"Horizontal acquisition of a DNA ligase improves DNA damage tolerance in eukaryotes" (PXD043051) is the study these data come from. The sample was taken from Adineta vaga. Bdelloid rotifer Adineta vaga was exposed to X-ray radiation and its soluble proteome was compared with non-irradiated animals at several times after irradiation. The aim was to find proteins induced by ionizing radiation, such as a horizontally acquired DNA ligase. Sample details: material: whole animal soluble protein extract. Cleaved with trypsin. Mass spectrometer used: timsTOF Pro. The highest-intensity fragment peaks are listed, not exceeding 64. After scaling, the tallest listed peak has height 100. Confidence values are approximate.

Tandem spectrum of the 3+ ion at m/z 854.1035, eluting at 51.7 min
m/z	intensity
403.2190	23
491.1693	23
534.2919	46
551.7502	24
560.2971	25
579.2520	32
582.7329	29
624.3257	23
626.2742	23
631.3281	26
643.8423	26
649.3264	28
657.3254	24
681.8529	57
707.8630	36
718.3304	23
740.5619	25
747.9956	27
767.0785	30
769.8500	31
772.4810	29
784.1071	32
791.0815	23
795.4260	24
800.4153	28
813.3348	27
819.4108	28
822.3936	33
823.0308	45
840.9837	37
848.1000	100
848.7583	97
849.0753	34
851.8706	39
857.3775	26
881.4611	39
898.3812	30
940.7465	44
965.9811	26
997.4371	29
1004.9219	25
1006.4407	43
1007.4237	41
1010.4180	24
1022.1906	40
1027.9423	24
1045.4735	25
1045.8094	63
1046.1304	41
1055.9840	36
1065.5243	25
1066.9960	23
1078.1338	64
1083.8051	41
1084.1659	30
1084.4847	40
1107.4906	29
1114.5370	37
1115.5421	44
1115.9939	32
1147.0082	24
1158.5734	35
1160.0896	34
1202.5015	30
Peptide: NKEEKDLDEVLQTHTVFSNVSK, outside chance; else NKEEKDIDEVLQTHTVFSNVSK, outside chance
These differ only by I and L, which have the same mass.
Observed mass: 2559.289 Da
Interpreted peaks for the first candidate: 534.2919 = y5+ | 881.4611 = y8+ | 560.2971 = y10++ | 624.3257 = y11++ | 657.3254 = b11++ | 1114.5370 = b19++ | 1084.4847 = b9-NH3+ | 848.1000 = parent-H2O+++